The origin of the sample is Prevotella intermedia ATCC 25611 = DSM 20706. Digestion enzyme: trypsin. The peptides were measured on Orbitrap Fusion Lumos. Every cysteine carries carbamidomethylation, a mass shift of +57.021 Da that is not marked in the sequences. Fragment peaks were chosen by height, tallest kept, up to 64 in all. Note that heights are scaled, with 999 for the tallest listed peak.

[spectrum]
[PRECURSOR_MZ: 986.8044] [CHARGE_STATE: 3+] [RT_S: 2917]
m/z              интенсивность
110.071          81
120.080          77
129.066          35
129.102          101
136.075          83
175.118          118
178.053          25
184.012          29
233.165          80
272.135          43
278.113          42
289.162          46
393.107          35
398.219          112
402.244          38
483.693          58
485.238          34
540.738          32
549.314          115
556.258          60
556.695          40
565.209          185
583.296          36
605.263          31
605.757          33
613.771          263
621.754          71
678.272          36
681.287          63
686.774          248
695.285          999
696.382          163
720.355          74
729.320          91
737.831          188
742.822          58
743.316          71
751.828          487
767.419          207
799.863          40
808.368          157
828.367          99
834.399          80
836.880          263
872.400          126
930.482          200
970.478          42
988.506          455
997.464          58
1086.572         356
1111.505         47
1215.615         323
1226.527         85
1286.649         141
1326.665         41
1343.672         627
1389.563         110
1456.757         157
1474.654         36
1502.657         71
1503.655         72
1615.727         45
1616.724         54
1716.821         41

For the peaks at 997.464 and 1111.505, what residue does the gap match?
The interval measures 114.041 and matches asparagine (N), residue mass 114.043.

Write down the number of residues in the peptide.
Length: 25 residues.

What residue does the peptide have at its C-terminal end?
R (arginine).

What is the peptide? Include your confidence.
FLHANHNYNDM[Dioxidation]LLGAEVGYAFFINR, probability 90%

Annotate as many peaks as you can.
175.118 (y1 +R), 289.162 (y2 +N), 402.244 (y3 +I), 549.314 (y4 +F), 696.382 (y5 +F), 767.419 (y6 +A), 930.482 (y7 +Y), 1086.572 (y9 +VG), 1215.615 (y10 +E), 1286.649 (y11 +A), 1343.672 (y12 +G), 1456.757 (y13 +L), 398.219 (b3 +FLH), 583.296 (b5 +AN), 720.355 (b6 +H), 834.399 (b7 +N), 997.464 (b8 +Y), 1111.505 (b9 +N), 556.258 (b9²⁺), 1226.527 (b10 +D), 613.771 (b10²⁺), 1389.563 (b11 +M[Dioxidation]), 695.285 (b11²⁺), 1502.657 (b12 +L), 751.828 (b12²⁺), 1615.727 (b13 +L), 808.368 (b13²⁺), 836.880 (b14²⁺ +G), 872.400 (b15²⁺ +A), 272.135 (y2-NH3), 970.478 (y8-NH3), 686.774 (b11-NH3²⁺), 742.822 (b12-H2O²⁺), 743.316 (b12-NH3²⁺), 799.863 (b13-NH3²⁺), 828.367 (b14-NH3²⁺), 233.165 (a2), 1474.654 (a12), 129.066 (GA internal), 278.113 (NY internal), 393.107 (NDM[Dioxidation] internal), 110.071 (imm(H)), 120.080 (imm(F)), 136.075 (imm(Y)), 1503.655 (b12 isotope), 1616.724 (b13 isotope)

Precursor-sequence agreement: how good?
m/z calculated: 986.8046. Resulting error: -0.2 ppm.

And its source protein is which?
Outer membrane protein beta-barrel domain-containing protein (CLI71_09920, A0A246ETQ6), residues 105 to 129 (shared; other genes: 3).

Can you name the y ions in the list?
y1, y2, y3, y4, y5, y6, y7, y9, y10, y11, y12 and y13.

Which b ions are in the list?
b3, b5, b6, b7, b8, b9, b10, b11, b12, b13, b14 and b15.